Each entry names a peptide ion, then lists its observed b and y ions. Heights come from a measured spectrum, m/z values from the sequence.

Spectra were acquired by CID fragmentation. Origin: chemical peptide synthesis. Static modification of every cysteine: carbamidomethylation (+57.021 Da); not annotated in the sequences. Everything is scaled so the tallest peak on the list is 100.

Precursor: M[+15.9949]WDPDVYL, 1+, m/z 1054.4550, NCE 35
334.122; 1 "b2",
449.149; 5 "b3",
606.313; 21 "y5",
661.229; 5 "b5",
721.340; 7 "y6",
760.297; 100 "b6",
923.360; 85 "b7"

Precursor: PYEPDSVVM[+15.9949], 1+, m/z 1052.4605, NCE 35
364.190; 1 "y3",
390.166; 35 "b3",
451.222; 3 "y4",
487.219; 4 "b4",
566.249; 1 "y5",
602.246; 38 "b5",
663.302; 93 "y6",
689.278; 12 "b6",
788.346; 67 "b7",
792.344; 12 "y7",
887.415; 100 "b8"

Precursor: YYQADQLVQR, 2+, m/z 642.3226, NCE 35
303.178; 41 "y2",
327.134; 22 "b2",
379.711; 2 "y6(2+)",
402.246; 45 "y3",
415.230; 3 "y7(2+)",
455.193; 35 "b3",
479.259; 46 "y8(2+)",
515.330; 27 "y4",
526.230; 25 "b4",
560.791; 17 "y9(2+)",
758.416; 61 "y6",
769.315; 13 "b6",
829.453; 100 "y7",
882.399; 23 "b7",
957.511; 73 "y8",
981.468; 33 "b8",
1109.526; 20 "b9",
1120.575; 2 "y9"

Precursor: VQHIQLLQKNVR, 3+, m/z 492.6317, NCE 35
228.134; 9 "b2",
322.696; 1 "y5(2+)",
365.193; 6 "b3",
379.238; 3 "y6(2+)",
388.230; 4 "y3",
416.756; 63 "b7(2+)",
435.780; 4 "y7(2+)",
478.277; 4 "b4",
480.785; 35 "b8(2+)",
499.809; 2 "y8(2+)",
516.325; 5 "y4",
556.351; 30 "y9(2+)",
601.854; 4 "b10(2+)",
606.336; 2 "b5",
624.880; 100 "y10(2+)",
644.384; 5 "y5",
651.388; 1 "b11(2+)",
688.910; 7 "y11(2+)",
719.420; 2 "b6",
757.468; 2 "y6",
832.504; 1 "b7",
870.552; 1 "y7",
998.611; 3 "y8"

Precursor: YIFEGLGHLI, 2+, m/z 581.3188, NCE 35
245.186; 6 "y2",
277.155; 34 "b2",
382.245; 6 "y3",
424.223; 10 "b3",
439.266; 17 "y4",
443.245; 16 "y8(2+)",
459.229; 12 "b8(2+)",
515.771; 51 "b9(2+)",
552.350; 16 "y5",
553.266; 100 "b4",
609.372; 23 "y6",
610.287; 14 "b5",
723.371; 11 "b6",
738.414; 10 "y7",
780.393; 3 "b7",
885.483; 91 "y8",
917.452; 11 "b8",
1030.536; 12 "b9"

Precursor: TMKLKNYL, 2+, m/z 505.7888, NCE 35
233.095; 25 "b2",
269.155; 4 "y4(2+)",
295.165; 19 "y2",
358.710; 8 "b6(2+)",
361.190; 10 "b3",
389.745; 77 "y6(2+)",
409.208; 10 "y3",
440.241; 63 "b7(2+)",
455.265; 25 "y7(2+)",
474.274; 37 "b4",
537.303; 21 "y4",
602.369; 17 "b5",
650.387; 60 "y5",
716.412; 12 "b6",
778.482; 100 "y6",
879.476; 10 "b7"

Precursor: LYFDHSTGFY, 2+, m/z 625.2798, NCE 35
182.081; 17 "y1",
277.155; 10 "b2",
329.150; 8 "y2",
382.174; 1 "b6(2+)",
386.171; 2 "y3",
413.672; 1 "y7(2+)",
424.223; 2 "b3",
461.209; 4 "b8(2+)",
487.219; 5 "y4",
534.743; 71 "b9(2+)",
539.250; 3 "b4",
568.738; 6 "y9(2+)",
574.251; 3 "y5",
676.309; 3 "b5",
711.310; 3 "y6",
763.341; 3 "b6",
826.337; 8 "y7",
864.389; 9 "b7",
921.410; 14 "b8",
973.405; 38 "y8",
1068.479; 100 "b9",
1136.468; 2 "y9"

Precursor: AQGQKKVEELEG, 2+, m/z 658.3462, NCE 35
200.103; 9 "b2",
205.082; 2 "y2",
257.124; 4 "b3",
318.166; 6 "y3",
370.724; 2 "b7(2+)",
385.183; 8 "b4",
435.246; 5 "b8(2+)",
447.209; 4 "y4",
466.258; 2 "y8(2+)",
499.767; 14 "b9(2+)",
513.278; 4 "b5",
530.288; 6 "y9(2+)",
556.309; 68 "b10(2+)",
558.798; 30 "y10(2+)",
576.251; 8 "y5",
620.830; 100 "b11(2+)",
622.828; 6 "y11(2+)",
641.373; 24 "b6",
675.320; 2 "y6",
740.441; 23 "b7",
803.415; 16 "y7",
869.484; 28 "b8",
931.509; 12 "y8",
998.527; 26 "b9",
1059.568; 2 "y9",
1111.611; 15 "b10",
1116.589; 25 "y10"